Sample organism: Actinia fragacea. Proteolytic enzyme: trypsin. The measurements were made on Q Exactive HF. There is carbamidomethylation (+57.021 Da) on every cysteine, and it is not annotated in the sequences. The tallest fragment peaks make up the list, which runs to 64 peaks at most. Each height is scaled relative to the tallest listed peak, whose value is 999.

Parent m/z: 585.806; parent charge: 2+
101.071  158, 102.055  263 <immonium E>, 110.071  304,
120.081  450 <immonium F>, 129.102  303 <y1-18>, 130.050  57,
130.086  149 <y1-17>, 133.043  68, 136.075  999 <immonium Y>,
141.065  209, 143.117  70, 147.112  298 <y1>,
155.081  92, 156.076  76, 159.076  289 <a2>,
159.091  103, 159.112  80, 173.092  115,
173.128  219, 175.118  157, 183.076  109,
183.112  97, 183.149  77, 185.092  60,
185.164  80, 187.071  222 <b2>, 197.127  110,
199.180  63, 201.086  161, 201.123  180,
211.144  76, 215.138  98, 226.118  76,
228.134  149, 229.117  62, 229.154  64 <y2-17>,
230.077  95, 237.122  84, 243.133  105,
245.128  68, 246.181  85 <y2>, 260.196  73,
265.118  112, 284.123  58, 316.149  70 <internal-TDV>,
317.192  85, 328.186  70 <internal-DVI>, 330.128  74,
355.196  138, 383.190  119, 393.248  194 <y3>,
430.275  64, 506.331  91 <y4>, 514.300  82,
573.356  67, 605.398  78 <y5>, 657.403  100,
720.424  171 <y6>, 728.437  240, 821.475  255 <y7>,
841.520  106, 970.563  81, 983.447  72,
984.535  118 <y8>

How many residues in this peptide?
10 residues in total.

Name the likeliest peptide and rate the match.
#1 GEYTDVIFVK, secure

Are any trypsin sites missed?
No missed sites.

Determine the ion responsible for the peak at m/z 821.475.
The ion y7 accounts for m/z 821.475: the last 7 residues (TDVIFVK), charge 1+.

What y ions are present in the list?
y1, y2, y3, y4, y5, y6, y7 and y8.